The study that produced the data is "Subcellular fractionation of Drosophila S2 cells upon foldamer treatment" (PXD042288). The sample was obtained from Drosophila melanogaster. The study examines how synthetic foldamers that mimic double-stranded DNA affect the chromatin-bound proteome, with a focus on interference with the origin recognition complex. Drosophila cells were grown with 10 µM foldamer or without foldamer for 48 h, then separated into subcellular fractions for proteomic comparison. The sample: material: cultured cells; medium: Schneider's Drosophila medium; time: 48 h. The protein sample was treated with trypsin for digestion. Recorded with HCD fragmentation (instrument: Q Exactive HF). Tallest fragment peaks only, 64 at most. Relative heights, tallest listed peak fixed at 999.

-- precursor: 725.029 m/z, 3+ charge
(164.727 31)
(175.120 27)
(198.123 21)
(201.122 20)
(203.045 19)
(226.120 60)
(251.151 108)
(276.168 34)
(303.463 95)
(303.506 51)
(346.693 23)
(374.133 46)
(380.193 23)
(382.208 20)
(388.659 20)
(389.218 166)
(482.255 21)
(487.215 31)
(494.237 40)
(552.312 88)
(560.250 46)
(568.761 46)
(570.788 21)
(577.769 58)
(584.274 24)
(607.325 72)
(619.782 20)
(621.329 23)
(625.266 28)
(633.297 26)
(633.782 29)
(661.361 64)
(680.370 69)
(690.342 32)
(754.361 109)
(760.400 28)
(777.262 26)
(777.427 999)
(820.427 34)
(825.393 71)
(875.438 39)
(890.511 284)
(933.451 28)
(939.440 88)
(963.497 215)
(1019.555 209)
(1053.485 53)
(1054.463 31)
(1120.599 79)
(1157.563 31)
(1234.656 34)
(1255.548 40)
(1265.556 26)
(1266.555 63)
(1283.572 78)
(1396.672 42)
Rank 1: LHENLM[Oxidation]ANNTELPQYLTR
Certainty: 0.99
Molecular formula: C93H149N27O31S; Calculated mass: 2172.0634 Da; Explained intensity: 74%; From protein: Isoform A of V-type proton ATPase subunit C (Vha44, Q9V7N5-2); Protein positions: 88-105; Species: Drosophila melanogaster; Neutral mass: 2172.065 Da
Interpreted peaks:
mz,ion
175.120,y1
198.123,PQ-CO internal
226.120,PQ internal
251.151,b2
276.168,y2
380.193,b3
389.218,y6(2+)
494.237,b4
552.312,y4
568.761,b10-H2O(2+)
577.769,b10(2+)
607.325,b5
633.782,b11-NH3(2+)
680.370,y5
754.361,b6
760.400,y6-NH3
777.427,y6
825.393,b7
875.438,b8-CH4SO
890.511,y7
939.440,b8
1019.555,y8
1053.485,b9
1120.599,y9
1234.656,y10
1265.556,b11-H2O
1266.555,b11-NH3
1283.572,b11
1396.672,b12